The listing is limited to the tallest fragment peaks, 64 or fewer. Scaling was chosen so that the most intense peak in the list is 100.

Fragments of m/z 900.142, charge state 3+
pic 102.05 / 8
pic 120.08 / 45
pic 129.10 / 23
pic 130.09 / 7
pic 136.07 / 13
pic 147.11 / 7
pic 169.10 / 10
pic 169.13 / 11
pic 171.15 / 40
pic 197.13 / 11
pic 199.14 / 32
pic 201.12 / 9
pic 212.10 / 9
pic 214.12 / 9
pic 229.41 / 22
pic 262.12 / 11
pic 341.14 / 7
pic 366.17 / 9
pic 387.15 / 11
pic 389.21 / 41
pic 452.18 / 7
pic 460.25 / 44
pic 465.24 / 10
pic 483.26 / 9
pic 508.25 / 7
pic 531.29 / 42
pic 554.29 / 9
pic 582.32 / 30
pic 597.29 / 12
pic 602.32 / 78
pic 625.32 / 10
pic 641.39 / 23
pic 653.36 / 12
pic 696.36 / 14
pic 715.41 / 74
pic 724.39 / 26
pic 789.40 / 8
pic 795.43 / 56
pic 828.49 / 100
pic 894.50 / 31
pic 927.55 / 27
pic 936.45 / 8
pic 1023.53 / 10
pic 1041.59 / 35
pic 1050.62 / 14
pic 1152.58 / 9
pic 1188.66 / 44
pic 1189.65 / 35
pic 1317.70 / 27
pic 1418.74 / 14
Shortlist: {"VVSGPAAAAAVEEQTEFNVILAAAGANK": 0.99}
Intensity explained: 77%
Protein: Large ribosomal subunit protein bL12 (rplL, Q9KV31)
Residues: 39-66
Measured neutral mass: 2697.404 Da
Residues the ladder does not order: S3-A7, G25-N27
Explained peaks:
mz,ion
828.49,y9+
602.32,y7+
715.41,y8+
795.43,b10+
120.08,imm F
460.25,y5+
1188.66,y12+
531.29,y6+
389.21,y4+
171.15,a2+
1041.59,y11+
199.14,b2+
894.50,b11+
582.32,b7+
927.55,y10+
1317.70,y13+
724.39,b9+
129.10,y1-H2O+
1418.74,y14+
653.36,b8+
387.15,EEQ internal
1023.53,b12+
169.10,PA internal
214.12,NV internal
1152.58,b13+
102.05,imm E
130.09,y1-NH3+
147.11,y1+

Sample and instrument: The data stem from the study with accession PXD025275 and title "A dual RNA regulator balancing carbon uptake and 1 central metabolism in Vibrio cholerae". Organism of origin: Vibrio cholerae O1 biovar El Tor str. N16961. Conditions of this sample: material: cell lysate immunoprecipitate; genotype: wild type with empty vector control; treatment: anti-FLAG pull-down; medium: LB; time: mid-log phase. Proteolytic enzyme: trypsin. Note that the data were acquired on Q Exactive Plus with HCD fragmentation.